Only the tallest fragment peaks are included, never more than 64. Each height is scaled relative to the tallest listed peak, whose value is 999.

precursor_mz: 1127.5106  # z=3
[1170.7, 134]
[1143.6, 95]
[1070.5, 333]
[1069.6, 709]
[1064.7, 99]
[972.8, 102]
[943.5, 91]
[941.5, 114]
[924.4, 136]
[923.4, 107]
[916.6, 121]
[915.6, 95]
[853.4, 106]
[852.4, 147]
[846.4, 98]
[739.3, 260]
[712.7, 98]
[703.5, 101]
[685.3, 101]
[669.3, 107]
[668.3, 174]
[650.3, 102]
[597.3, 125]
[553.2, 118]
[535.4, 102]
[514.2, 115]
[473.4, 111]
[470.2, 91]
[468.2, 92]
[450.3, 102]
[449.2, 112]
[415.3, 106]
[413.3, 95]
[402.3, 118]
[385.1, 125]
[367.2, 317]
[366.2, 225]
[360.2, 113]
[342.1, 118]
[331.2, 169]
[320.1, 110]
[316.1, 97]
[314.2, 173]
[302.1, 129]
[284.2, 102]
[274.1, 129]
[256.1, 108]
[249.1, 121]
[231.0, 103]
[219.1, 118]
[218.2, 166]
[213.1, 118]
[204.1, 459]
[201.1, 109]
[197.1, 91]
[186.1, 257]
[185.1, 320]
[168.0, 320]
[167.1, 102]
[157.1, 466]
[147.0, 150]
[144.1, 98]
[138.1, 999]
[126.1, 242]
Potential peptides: unassigned

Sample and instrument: In terms of species, the sample is from Mus musculus. Instrument used: Orbitrap Fusion Lumos. MS2 resolution: low (0.5 m/z tolerance).